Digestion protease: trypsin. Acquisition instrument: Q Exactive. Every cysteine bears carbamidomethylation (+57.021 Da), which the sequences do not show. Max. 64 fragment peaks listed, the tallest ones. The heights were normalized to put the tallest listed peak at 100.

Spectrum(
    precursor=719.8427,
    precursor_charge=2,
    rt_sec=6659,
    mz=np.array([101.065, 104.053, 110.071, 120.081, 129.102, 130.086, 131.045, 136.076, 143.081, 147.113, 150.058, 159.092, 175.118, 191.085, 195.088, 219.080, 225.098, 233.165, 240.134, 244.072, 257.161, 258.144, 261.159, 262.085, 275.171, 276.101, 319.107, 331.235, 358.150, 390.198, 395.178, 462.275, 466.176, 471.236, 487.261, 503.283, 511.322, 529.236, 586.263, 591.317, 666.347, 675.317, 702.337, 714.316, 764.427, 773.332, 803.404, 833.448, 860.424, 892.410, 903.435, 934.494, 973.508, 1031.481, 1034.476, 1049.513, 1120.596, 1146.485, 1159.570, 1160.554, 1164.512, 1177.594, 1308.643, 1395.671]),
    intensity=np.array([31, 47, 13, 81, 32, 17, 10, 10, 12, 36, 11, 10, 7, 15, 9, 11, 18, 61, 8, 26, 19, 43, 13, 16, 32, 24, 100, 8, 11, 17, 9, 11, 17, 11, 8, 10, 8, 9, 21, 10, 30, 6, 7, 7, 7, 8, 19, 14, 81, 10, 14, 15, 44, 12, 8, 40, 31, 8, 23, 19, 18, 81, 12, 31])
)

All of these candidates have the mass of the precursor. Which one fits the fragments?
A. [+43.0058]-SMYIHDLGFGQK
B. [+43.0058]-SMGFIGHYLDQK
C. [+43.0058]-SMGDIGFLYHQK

B = [+43.0058]-SMGFIGHYLDQK.

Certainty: 0.90
Peak identities: imm M 104.053, imm H 110.071, imm F 120.081, y(1)-H2O 129.102, y(1)-NH3 130.086, b(1) 131.045, imm Y 136.076, y(1) 147.113, int(GH) 195.088, int(FI-CO) 233.165, b(2)-H2O 244.072, y(2)-H2O 257.161, y(2)-NH3 258.144, int(FI) 261.159, b(2) 262.085, y(2) 275.171, b(3) 319.107, int(GHY) 358.150, y(3) 390.198, b(4) 466.176, int(IGHY) 471.236, y(8) 2+ 487.261, y(4) 503.283, int(HYLD) 529.236, y(5) 666.347, b(7) 773.332, y(6) 803.404, y(7) 860.424, y(8) 973.508, b(9)-H2O 1031.481, b(10) 1164.512, y(10) 1177.594, y(11) 1308.643